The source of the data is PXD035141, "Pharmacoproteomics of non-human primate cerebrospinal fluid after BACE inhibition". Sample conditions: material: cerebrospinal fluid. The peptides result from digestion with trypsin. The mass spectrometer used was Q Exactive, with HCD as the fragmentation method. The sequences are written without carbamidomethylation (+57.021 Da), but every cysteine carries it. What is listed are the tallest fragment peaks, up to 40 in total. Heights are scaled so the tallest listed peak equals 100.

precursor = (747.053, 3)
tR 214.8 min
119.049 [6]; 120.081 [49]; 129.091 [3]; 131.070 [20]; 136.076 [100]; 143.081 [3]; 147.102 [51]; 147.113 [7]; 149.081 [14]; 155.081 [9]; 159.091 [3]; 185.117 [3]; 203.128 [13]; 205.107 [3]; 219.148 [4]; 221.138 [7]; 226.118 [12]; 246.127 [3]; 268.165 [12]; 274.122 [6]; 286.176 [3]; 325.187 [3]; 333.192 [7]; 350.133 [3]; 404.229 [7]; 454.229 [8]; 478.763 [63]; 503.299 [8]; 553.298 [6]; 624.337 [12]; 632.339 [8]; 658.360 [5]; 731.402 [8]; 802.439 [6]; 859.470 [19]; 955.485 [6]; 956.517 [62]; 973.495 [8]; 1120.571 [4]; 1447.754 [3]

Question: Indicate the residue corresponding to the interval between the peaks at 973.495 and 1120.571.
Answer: The spacing of 147.076 matches phenylalanine (F), whose residue mass is 147.068.

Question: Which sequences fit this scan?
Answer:
* ATLVCLISDFYPGAVEVAWK [secure]

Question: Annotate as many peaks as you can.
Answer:
y1 +K: 147.113
y2 +W: 333.192
y3 +A: 404.229
y4 +V: 503.299
y5 +E: 632.339
y6 +V: 731.402
y7 +A: 802.439
y8 +G: 859.470
y9 +P: 956.517
y9²⁺: 478.763
b3 +ATL: 286.176
b6 +VCL: 658.360
b9 +ISD: 973.495
b10 +F: 1120.571
b2-H2O: 155.081
b3-H2O: 268.165
b9-H2O: 955.485
PGA internal: 226.118
CL-CO internal: 246.127
CL internal: 274.122
PGAV internal: 325.187
SDF internal: 350.133
PGAVE internal: 454.229
PGAVEV internal: 553.298
imm F: 120.081
imm Y: 136.076
imm W: 159.091

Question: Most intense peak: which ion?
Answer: m/z 136.076 is labelled imm Y, which refers to the immonium ion of tyrosine.

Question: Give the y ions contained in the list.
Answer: y1, y2, y3, y4, y5, y6, y7, y8 and y9.

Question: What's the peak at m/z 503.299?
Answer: For m/z 503.299, the assignment is y4: the last 4 residues (VAWK), charge 1+.